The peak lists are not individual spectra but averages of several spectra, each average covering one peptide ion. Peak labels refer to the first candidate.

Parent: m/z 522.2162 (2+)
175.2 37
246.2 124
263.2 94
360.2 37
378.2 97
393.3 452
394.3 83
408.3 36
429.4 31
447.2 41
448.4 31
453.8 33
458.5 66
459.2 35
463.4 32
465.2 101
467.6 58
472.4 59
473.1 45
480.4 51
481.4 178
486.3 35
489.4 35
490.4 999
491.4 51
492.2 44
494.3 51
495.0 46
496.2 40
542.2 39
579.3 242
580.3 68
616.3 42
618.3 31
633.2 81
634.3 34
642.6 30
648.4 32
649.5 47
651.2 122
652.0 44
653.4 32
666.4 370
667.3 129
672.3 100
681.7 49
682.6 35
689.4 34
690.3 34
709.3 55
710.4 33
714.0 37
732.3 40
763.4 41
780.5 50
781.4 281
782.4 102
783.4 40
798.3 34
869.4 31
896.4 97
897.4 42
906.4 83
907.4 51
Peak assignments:
393.3  y3+
666.4  y5+
781.4  y6+
579.3  y4+
667.3  y5+ 13C
246.2  y2+
651.2  b5+
782.4  y6+ 13C
465.2  b4+
896.4  y7+
378.2  b3+
263.2  b2+
394.3  y3+ 13C
633.2  b5-H2O+
580.3  y4+ 13C
897.4  y7+ 13C
447.2  b4-H2O+
763.4  y6-H2O+
175.2  y1+
360.2  b3-H2O+
798.3  b6+
634.3  b5-H2O+ 13C
648.4  y5-H2O+
869.4  b7+
Best match: M(ox)DDSWFAR (almost certain)
Molecular formula: C45H62N12O15S
Monoisotopic mass: 1042.4178 Da
Source protein: Cell division protein FtsX (ftsX, P0AC30)
Position in protein: 206-213
Stretches of unproven order: none

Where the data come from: Organism of origin: Escherichia coli. Method used for fragmentation: CID. Fragment m/z values are accurate only to about 0.5.